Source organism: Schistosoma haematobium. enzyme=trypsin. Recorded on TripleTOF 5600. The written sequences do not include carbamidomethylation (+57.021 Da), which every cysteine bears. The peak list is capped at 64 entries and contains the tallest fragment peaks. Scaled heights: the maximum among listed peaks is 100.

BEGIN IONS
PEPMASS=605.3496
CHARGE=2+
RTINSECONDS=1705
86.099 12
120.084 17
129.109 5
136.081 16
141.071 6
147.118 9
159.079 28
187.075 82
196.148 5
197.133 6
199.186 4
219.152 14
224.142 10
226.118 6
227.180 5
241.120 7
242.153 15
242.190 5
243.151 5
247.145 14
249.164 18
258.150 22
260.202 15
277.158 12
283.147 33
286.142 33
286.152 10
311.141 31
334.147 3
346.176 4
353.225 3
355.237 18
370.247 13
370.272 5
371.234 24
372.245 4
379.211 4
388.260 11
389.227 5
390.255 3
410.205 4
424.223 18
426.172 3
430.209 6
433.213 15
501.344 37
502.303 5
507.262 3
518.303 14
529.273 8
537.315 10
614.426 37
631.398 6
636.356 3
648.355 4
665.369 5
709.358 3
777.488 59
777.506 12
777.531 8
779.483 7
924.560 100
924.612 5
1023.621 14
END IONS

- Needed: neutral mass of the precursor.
  M = (m/z − 1.00728) × 2 = 1208.685 Da.

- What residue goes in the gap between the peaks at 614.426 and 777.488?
  The separation is 163.062, consistent with tyrosine (Y) at residue mass 163.063.

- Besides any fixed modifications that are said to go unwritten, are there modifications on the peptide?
  None to report.

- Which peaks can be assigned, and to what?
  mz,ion
260.202,y2
388.260,y3
501.344,y4
614.426,y5
777.488,y6
924.560,y7
1023.621,y8
187.075,b2
286.142,b3
433.213,b4
709.358,b6
242.190,y2-18
370.247,y3-18
371.234,y3-17
159.079,a2
258.150,a3
219.152,VF-28 internal
242.153,LQ internal
247.145,VF internal
249.164,YI-28 internal
277.158,YI internal
283.147,FY-28 internal
311.141,FY internal
355.237,ILQ internal
518.303,YILQ internal
537.315,FYIL internal
86.099,imm. L/I
120.084,imm. F

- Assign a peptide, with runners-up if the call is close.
  DAVFYILQLK 0.99

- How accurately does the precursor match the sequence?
  Theoretical m/z 605.3475; mass error +3.4 ppm.

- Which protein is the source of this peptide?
  Uncharacterized protein (MS3_00009473, A0A6A5DWL0), residues 175 to 184 (other genes whose proteins hold it: 1).